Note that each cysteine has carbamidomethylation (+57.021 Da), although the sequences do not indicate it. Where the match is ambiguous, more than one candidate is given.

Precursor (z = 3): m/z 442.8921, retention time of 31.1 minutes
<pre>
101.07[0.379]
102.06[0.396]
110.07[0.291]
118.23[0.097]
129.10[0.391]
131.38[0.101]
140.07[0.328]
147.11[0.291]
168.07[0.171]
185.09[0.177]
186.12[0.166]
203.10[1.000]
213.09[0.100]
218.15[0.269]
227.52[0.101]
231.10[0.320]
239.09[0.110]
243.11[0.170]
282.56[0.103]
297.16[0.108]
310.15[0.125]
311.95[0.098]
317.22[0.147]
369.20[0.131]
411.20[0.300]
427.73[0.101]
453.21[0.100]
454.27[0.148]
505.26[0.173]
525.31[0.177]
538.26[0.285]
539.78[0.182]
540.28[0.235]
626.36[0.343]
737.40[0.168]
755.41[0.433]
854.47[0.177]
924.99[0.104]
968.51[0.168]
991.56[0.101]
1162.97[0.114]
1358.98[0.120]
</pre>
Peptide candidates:
1. TEQNVETAHVAK: 99%
Monoisotopic mass: 1325.6575 Da | Error: -2.3 ppm | Matched intensity: 68% | Backbone bonds with an ion: 10 of 11 | From protein: ATP synthase subunit H, mitochondrial (ATP14, Q12349) | Residues: 86-97 | Measured neutral mass: 1325.654 Da | Order taken from the database: T1-E2
Peak identities:
m/z 101.07: imm(Q)
m/z 102.06: imm(E)
m/z 110.07: imm(H)
m/z 129.10: y1-H2O
m/z 147.11: y1
m/z 203.10: a2
m/z 213.09: b2-H2O
m/z 218.15: y2
m/z 231.10: b2
m/z 243.11: internal QN
m/z 310.15: internal TAH
m/z 317.22: y3
m/z 369.20: y7-H2O++
m/z 427.73: y8++
m/z 454.27: y4
m/z 525.31: y5
m/z 539.78: y10-H2O++
m/z 540.28: y10-NH3++
m/z 626.36: y6
m/z 737.40: y7-H2O
m/z 755.41: y7
m/z 854.47: y8
m/z 968.51: y9

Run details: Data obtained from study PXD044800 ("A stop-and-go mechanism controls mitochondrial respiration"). Organism of origin: Saccharomyces cerevisiae. Proteins were subjected to digestion with trypsin. The measurements were made on Orbitrap Exploris 480.